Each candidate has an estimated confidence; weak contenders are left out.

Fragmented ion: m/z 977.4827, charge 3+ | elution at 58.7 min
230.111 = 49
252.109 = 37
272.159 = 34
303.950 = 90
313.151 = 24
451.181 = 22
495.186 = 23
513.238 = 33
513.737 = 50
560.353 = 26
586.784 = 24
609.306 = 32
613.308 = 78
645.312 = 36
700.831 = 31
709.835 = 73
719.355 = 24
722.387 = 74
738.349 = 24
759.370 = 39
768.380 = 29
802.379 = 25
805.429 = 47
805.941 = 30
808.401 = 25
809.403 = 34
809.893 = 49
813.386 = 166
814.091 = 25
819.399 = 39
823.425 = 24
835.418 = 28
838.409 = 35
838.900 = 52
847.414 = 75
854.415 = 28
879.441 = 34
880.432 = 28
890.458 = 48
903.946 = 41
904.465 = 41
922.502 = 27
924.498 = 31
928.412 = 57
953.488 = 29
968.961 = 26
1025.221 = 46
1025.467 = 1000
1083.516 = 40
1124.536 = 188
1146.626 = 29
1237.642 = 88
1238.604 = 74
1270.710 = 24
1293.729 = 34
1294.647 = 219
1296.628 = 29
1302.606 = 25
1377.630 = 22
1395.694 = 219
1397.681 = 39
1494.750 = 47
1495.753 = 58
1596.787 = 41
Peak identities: 230.111 -> internal-TQ, 252.109 -> b2, 272.159 -> internal-TGL, 451.181 -> internal-TTTM[+15.9949], 513.238 -> y8++, 586.784 -> b10++, 609.306 -> b5, 613.308 -> y4, 709.835 -> b12-H2O++, 722.387 -> b6, 759.370 -> b13-H2O++, 768.380 -> b13++, 805.429 -> b7-H2O, 809.893 -> b14-H2O++, 813.386 -> y6, 838.409 -> b15-H2O++, 838.900 -> b15-NH3++, 847.414 -> b15++, 903.946 -> b16++, 924.498 -> b8, 928.412 -> y7, 953.488 -> b17++, 1025.467 -> y8, 1124.536 -> y9, 1294.647 -> y11, 1296.628 -> b23-NH3++, 1395.694 -> y12, 1494.750 -> y13, 1495.753 -> y13 isotope
Shortlist:
1. HNKTQITTTM[+15.9949]YTVTGLVPDAEYQFR [99%]
Molecular formula: C129H200N34O42S | Calculated mass: 2929.4280 Da | Bonds covered: 14 of 24 | Protein match: Titin (Ttn, A2ASS6) | Residues: 32168-32192 | Measured neutral mass: 2929.426 Da | Order not shown by the fragments: H1-N2, K3-Q5, T9-M10, Y11-T12, A20-E21, Y22-R25

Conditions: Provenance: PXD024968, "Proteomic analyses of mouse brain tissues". Material from Mus musculus was analysed. The sample was digested using trypsin. MS/MS on Q Exactive HF, fragmentation by HCD.